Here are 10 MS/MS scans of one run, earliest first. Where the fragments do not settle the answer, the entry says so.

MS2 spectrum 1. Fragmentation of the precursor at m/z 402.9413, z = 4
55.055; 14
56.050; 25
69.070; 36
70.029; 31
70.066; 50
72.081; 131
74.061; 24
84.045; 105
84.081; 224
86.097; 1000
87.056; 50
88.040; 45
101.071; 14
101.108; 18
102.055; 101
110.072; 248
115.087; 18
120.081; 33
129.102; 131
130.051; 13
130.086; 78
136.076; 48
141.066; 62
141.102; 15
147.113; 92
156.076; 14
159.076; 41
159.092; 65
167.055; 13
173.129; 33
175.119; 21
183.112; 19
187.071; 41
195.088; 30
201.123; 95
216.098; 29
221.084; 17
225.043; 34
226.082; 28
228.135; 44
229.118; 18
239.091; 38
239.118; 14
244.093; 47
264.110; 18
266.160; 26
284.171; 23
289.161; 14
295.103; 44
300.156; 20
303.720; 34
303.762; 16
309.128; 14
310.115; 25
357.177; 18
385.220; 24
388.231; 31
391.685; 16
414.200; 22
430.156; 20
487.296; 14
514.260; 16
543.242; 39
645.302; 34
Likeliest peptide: ADINELNGHMETHK (0.99)
Chemical formula: C66H105N21O24S | Observed mass: 1607.736 Da | Peptide ends: one end was not made by the enzyme
Matched peaks:
86.097	imm. L/I
110.072	imm. H
84.081	imm. K-NH3
129.102	y1-H2O
84.045	imm. E-H2O
102.055	imm. E
201.123	int. DI-CO
147.113	y1
130.086	y1-NH3
87.056	imm. N
244.093	int. NE
88.040	imm. D
228.135	int. IN
187.071	b2
159.076	a2
543.242	b5
645.302	y5
195.088	int. GH
216.098	int. NE-CO
226.082	int. NE-H2O
266.160	y2-H2O
385.220	y3
74.061	y1(2+)
284.171	y2
414.200	b4
300.156	b3
229.118	int. DI
357.177	int. INE
101.108	imm. K
391.685	y6(2+)
514.260	y4
309.128	int. NGH

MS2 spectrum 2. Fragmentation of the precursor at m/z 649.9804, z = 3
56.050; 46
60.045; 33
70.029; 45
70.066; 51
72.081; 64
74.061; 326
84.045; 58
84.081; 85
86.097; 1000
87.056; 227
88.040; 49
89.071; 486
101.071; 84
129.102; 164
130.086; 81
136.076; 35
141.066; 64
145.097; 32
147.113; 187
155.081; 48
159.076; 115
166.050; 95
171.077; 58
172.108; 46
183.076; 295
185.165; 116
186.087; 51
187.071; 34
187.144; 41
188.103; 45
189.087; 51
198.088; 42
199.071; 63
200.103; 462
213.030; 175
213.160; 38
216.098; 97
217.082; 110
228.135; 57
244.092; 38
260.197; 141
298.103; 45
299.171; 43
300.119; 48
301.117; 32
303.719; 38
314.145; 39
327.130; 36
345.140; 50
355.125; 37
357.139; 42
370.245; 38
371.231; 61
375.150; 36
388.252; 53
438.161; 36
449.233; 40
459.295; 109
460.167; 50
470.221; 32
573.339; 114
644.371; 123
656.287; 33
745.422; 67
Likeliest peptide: AQNAGTDTLN(+0.98)TDTANAQLK (0.70) / AQN(+0.98)AGTDTLNTDTANAQLK (0.15)
The fragments leave the site open.
Observed mass: 1946.919 Da
Matched peaks (top candidate):
86.097	imm. L/I
200.103	b2
74.061	y1(2+)
183.076	b2-NH3
87.056	imm. N
147.113	y1
129.102	y1-H2O
260.197	y2
644.371	y6
159.076	int. GT
573.339	y5
217.082	int. TD
459.295	y4
84.081	imm. K-NH3
101.071	imm. Q
130.086	y1-NH3
745.422	y7
141.066	int. GT-H2O
199.071	int. TD-H2O
371.231	y3-NH3
84.045	imm. Q-NH3
388.252	y3
189.087	int. TD-CO
186.087	int. NA
345.140	int. AGTD
88.040	imm. D
172.108	a2
314.145	b3
370.245	y3-H2O
375.150	int. GTDT

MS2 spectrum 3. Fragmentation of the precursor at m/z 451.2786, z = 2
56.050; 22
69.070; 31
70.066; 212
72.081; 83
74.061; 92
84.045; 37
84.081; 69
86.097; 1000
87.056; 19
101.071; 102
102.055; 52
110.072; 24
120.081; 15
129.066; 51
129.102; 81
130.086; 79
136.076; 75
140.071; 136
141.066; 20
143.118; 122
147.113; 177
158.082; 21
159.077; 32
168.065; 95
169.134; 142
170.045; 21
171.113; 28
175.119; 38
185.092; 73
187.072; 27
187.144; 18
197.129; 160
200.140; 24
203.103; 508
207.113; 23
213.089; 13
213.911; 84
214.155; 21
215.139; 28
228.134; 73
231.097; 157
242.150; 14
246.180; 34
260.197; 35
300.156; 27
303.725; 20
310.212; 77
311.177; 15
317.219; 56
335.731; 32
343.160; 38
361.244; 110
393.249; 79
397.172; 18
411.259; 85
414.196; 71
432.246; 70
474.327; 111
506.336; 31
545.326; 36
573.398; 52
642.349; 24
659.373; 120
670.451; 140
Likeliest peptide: TEPVITLK isolated at M+1 (0.90)
Chemical formula: C41H73N9O13 | Observed mass: 900.543 Da (M+1 peak)
Matched peaks:
86.097	imm. L/I
203.103	a2
70.066	imm. P
147.113	y1
197.129	int. PV
231.097	b2
169.134	int. PV-CO
670.451	y6
474.327	y4
361.244	y3
74.061	a1
411.259	int. PVIT
72.081	imm. V
129.102	y1-H2O
130.086	y1-NH3
310.212	int. PVI
84.081	imm. K-NH3
102.055	imm. E
573.398	y5
84.045	imm. E-H2O
260.197	y2
335.731	y6(2+)
215.139	int. IT
300.156	a3
187.144	int. IT-CO
213.089	b2-H2O

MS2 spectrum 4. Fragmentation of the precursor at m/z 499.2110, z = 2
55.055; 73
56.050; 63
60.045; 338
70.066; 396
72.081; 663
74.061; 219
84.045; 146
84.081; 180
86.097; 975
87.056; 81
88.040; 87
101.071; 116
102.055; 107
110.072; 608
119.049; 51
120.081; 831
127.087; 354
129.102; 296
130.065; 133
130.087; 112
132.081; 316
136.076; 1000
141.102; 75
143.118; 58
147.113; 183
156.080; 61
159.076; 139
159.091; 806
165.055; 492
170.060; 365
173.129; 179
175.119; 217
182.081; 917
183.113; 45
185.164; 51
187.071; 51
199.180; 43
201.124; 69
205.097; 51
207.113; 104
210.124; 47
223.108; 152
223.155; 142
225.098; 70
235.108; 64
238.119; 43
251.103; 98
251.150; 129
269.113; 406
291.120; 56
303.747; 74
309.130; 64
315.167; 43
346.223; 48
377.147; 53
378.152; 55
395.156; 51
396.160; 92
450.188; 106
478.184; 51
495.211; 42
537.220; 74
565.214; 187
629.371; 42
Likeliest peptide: WGNHSFSY (0.65) / something unlisted (0.35)
Observed mass: 996.407 Da
Matched peaks:
136.076	imm. Y
182.081	y1
120.081	imm. F
159.091	imm. W
110.072	imm. H
269.113	y2
60.045	imm. S
565.214	b5-NH3
251.103	y2-H2O
396.160	int. GNHS
87.056	imm. N
309.130	int. GNH
478.184	b4-NH3
495.211	b4

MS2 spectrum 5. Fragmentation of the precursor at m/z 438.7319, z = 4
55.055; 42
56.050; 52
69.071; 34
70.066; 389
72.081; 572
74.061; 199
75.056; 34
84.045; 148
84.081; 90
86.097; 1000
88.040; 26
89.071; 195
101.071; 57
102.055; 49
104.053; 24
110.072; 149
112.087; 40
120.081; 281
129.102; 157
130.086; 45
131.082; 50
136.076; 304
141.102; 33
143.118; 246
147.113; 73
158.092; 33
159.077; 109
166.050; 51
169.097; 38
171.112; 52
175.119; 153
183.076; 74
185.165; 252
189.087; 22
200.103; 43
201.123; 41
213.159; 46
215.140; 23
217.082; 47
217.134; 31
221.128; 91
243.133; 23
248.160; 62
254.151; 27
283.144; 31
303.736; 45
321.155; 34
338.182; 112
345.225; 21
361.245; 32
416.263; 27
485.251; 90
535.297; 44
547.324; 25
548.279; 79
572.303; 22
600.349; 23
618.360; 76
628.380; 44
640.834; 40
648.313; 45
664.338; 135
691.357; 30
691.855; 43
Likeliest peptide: AQGITHRPIEYFYR isolated at M+1 (0.98)
Chemical formula: C81H119N23O21 | Observed mass: 1750.898 Da (M+1 peak)
Matched peaks:
86.097	imm. L/I
70.066	imm. P
136.076	imm. Y
120.081	imm. F
143.118	int. GI-CO
74.061	imm. T
175.119	y1
110.072	imm. H
84.045	imm. E-H2O
338.182	y2
485.251	y3
183.076	b2-NH3
101.071	imm. Q
171.112	int. GI
102.055	imm. E
648.313	y4
200.103	b2
691.855	y10(2+) M+1
112.087	imm. R-NH3
640.834	y9(2+)
321.155	y2-NH3
158.092	y1-NH3
691.357	y10(2+)
243.133	int. IE
215.140	int. IT
572.303	y8(2+)

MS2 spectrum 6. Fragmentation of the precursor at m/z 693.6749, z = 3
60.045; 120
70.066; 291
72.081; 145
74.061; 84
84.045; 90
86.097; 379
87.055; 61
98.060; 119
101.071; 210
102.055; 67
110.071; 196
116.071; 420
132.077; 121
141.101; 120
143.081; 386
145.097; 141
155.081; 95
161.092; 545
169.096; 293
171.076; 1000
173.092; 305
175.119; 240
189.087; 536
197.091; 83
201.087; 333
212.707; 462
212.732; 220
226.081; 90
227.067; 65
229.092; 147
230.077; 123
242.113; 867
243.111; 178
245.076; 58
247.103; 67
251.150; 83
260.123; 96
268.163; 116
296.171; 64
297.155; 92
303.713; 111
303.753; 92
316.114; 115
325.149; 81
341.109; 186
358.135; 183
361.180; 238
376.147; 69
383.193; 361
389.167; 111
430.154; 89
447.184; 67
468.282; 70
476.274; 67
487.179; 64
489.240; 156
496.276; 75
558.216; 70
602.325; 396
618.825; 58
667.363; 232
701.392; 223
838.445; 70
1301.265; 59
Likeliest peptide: STAEDNQPAVDIHVLQGER (0.99)
Chemical formula: C86H139N27O33 | Observed mass: 2078.003 Da | Peptide ends: one end was not made by the enzyme
Matched peaks:
171.076	b2-H2O
242.113	b3-H2O
161.092	a2
189.087	b2
602.325	y5
86.097	imm. L/I
383.193	int. PAVD
201.087	int. AE
173.092	int. TA
169.096	int. PA
70.066	imm. P
175.119	y1
361.180	y3
667.363	y12(2+)
701.392	y6
101.071	imm. Q
110.071	imm. H
358.135	int. DNQ
489.240	y4
72.081	imm. V
145.097	int. TA-CO
230.077	int. DN
141.101	int. PA-CO
60.045	a1
268.163	int. PAV
316.114	int. AED
389.167	b4
260.123	b3
155.081	int. TA-H2O
297.155	int. QPA
84.045	imm. E-H2O
430.154	int. AEDN
74.061	imm. T
251.150	int. IH
496.276	int. PAVDI
838.445	y7
476.274	y8(2+)
102.055	imm. E
227.067	int. ED-H2O
487.179	int. EDNQ
87.055	imm. N
245.076	int. ED

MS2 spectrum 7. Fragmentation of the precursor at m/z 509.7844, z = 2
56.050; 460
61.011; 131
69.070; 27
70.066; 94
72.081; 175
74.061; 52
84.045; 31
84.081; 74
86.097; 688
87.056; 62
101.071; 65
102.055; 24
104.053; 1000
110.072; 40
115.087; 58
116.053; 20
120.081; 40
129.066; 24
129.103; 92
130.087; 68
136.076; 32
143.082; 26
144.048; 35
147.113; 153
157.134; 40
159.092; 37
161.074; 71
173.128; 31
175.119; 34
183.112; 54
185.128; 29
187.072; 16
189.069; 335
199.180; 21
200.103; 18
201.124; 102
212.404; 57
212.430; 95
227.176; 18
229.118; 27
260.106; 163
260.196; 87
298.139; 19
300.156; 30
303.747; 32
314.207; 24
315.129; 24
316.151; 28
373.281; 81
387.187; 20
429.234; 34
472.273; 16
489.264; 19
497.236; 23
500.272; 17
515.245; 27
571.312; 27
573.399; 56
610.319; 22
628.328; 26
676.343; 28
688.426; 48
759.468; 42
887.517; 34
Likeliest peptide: MGAAN(+0.98)SILIK (0.99)
Chemical formula: C44H79N11O14S | Observed mass: 1017.554 Da
Matched peaks:
104.053	imm. M
86.097	imm. L/I
189.069	b2
260.106	b3
147.113	y1
201.124	int. SI
129.103	y1-H2O
260.196	y2
373.281	y3
84.081	imm. K-NH3
161.074	a2
130.087	y1-NH3
101.071	int. GA-CO
115.087	int. AA-CO
573.399	y5
183.112	int. SI-H2O
688.426	y6
759.468	y7
887.517	y9
429.234	int. N(+0.98)SIL
173.128	int. SI-CO
316.151	int. N(+0.98)SI
143.082	int. AA
315.129	int. GAAN(+0.98)
129.066	int. GA
314.207	int. SIL
199.180	int. IL-CO
387.187	int. AN(+0.98)SI
298.139	int. N(+0.98)SI-H2O
200.103	int. GAA
227.176	int. IL
187.072	int. AN(+0.98)

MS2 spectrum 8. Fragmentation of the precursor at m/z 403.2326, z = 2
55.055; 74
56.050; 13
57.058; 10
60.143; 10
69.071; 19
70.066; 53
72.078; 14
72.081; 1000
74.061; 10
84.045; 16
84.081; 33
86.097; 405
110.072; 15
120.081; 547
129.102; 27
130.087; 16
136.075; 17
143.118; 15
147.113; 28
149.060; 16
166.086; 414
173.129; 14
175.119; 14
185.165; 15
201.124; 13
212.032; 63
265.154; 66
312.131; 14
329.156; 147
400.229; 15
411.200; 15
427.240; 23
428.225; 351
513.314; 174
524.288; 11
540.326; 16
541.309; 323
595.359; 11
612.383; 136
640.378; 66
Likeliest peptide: RGDVIVF (0.90)
Chemical formula: C37H60N10O10 | Observed mass: 804.451 Da | Peptide ends: one end was not made by the enzyme
Matched peaks:
72.081	imm. V
120.081	imm. F
166.086	y1
86.097	imm. L/I
428.225	b4
541.309	b5
513.314	a5
329.156	b3
612.383	a6
265.154	y2
640.378	b6
400.229	a4
411.200	b4-NH3
312.131	b3-NH3

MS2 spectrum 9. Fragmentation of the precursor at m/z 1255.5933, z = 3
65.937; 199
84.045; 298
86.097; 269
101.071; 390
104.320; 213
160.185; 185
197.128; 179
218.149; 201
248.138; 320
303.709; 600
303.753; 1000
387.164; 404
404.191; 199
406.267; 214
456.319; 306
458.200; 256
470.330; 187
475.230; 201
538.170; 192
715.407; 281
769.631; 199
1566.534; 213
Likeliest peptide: QFQAIQMTVQQMMQAQQ(+0.98)QPTPDQEKEWDAVAK isolated at M+2 (0.05) / QFQAIQ(+0.98)MTVQQMMQAQQQPTPDQEKEWDAVAK isolated at M+2 (0.05) / QFQAIQMTVQQMMQAQ(+0.98)QQPTPDQEKEWDAVAK isolated at M+2 (0.05) / QFQAIQMTVQQMMQAQQQPTPDQ(+0.98)EKEWDAVAK isolated at M+2 (0.05) / something unlisted (0.80)
Observed mass: 3763.758 Da (M+2 peak)
Matched peaks (top candidate):
387.164	b3-NH3
101.071	a1
248.138	a2
84.045	imm. E-H2O
86.097	imm. L/I
458.200	b4-NH3
475.230	b4
218.149	y2
404.191	b3

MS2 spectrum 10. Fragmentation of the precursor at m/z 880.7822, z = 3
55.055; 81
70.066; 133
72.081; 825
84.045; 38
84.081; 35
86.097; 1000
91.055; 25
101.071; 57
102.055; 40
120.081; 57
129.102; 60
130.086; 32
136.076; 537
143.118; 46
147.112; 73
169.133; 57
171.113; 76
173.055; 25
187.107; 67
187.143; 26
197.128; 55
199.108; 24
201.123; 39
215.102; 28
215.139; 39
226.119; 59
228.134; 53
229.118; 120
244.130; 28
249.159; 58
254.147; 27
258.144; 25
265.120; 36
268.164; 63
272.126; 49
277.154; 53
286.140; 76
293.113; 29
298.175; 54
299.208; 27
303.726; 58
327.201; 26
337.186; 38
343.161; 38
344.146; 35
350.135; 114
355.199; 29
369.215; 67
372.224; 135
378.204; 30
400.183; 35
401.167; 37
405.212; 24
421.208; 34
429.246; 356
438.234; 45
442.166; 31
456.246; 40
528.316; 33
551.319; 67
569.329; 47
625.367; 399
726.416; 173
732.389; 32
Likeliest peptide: TPVASIYYDGGLGDVEYLTPVGPQK isolated at M+1 (0.99)
Chemical formula: C121H183N27O39 | Observed mass: 2639.325 Da (M+1 peak)
Matched peaks:
86.097	imm. L/I
72.081	imm. V
136.076	imm. Y
625.367	y6
429.246	y4
726.416	y7
372.224	y3
70.066	imm. P
229.118	int. VE
171.113	a2
286.140	int. LGD
147.112	y1
551.319	b6-H2O
369.215	b4
187.107	int. DV-CO
268.164	int. PVA
129.102	y1-H2O
226.119	int. PQ
249.159	int. IY-CO
101.071	imm. Q
169.133	int. PV-CO
197.128	int. PV
298.175	b3
228.134	int. GGL
277.154	int. IY
272.126	int. GDV
569.329	b6
438.234	b5-H2O
456.246	b5
102.055	imm. E
215.139	int. LT
201.123	int. SI
343.161	int. DGGL
84.045	imm. E-H2O
401.167	int. GDVE
265.120	int. EY-CO
344.146	int. DVE
84.081	imm. K-NH3
528.316	y5
130.086	y1-NH3
732.389	b7
378.204	int. YLT
355.199	y3-NH3
293.113	int. EY
215.102	int. DV
187.143	int. LT-CO
258.144	y2-NH3
173.055	int. DG
199.108	b2

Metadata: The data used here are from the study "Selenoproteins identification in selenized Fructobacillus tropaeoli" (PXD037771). This one is from Fructobacillus tropaeoli. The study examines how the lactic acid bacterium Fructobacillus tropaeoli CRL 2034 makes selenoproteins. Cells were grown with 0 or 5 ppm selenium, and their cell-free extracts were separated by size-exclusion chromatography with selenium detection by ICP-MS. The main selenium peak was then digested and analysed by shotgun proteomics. The protease used was trypsin. Instrument used: Q Exactive HF. Fragmentation used: HCD.